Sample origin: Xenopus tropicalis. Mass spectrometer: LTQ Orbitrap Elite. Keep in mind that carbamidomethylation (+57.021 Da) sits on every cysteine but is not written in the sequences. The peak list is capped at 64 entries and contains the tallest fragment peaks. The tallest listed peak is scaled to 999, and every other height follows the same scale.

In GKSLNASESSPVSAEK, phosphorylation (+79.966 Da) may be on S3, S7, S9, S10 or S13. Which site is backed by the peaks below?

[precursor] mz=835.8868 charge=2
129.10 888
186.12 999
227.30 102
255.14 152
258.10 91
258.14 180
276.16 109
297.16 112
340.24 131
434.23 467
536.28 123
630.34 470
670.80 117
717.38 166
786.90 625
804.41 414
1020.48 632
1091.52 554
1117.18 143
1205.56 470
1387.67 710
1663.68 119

The modification must be on S3, not on S7, to fit y10 at 1020.48, y11 at 1091.52 and y12 at 1205.56. For y10 at 1020.48, y11 at 1091.52 and y12 at 1205.56, S3 gives a match and placement on S9 gives none. The observation of y10 at 1020.48, y11 at 1091.52 and y12 at 1205.56 is consistent with S3 and inconsistent with S10. The modified residue is S3: GKS(ph)LNASESSPVSAEK.

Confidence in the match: near certain
Peak identities: 129.10 = y1-H2O | 186.12 = b2 | 255.14 = b3-H3PO4 | 258.14 = y2-H2O | 276.16 = y2 | 434.23 = y4 | 630.34 = y6 | 717.38 = y7 | 786.90 = p-H3PO4²⁺ | 804.41 = y8 | 1020.48 = y10 | 1091.52 = y11 | 1205.56 = y12 | 1387.67 = y14-H3PO4